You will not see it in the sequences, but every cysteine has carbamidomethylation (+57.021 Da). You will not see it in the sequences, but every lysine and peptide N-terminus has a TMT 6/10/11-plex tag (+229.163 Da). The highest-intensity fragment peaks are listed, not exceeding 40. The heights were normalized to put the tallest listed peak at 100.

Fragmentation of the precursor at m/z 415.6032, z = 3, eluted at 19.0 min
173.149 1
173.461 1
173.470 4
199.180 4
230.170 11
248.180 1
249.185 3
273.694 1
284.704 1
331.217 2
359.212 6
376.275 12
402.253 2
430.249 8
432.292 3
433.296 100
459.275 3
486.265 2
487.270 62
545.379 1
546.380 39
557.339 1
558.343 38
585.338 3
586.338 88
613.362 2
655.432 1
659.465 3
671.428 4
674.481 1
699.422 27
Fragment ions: {"cleaved tag": 230.170, "y3^2": 273.694, "a1": 331.217, "b1": 359.212, "y1": 376.275, "a2": 402.253, "b2": 430.249, "y2": 433.296, "a3": 459.275, "b3": 487.270, "y3": 546.380, "a4": 558.343, "b4": 586.338, "y4": 659.465, "a5": 671.428, "b5": 699.422}
Hits:
1. EAGVIIGK (0.99)
Modifications: only the fixed ones; Formula: C51[13C]8H103N11[15N]2O15; Monoisotopic mass: 1243.7906 Da; Precursor error: -2.2 ppm; Intensity explained: 93%; Backbone bonds with an ion: 7 of 7; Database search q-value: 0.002; Protein match: K Homology domain-containing protein (CTHT_0025510, G0S5Z9); Position in protein: 61-68; Precursor neutral mass: 1243.788 Da

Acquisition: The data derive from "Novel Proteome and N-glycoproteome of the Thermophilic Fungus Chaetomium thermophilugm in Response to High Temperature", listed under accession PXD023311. The specimen is from Thermochaetoides thermophila. Sample conditions: strain: CGMCC 3.17990; material: mycelium; medium: CCM medium; time: 3 days growth; temperature: 30, 50 and 55 °C mixed in one TMT set; fraction: 6. For digestion, trypsin was used. These are HCD spectra acquired on Q Exactive Plus.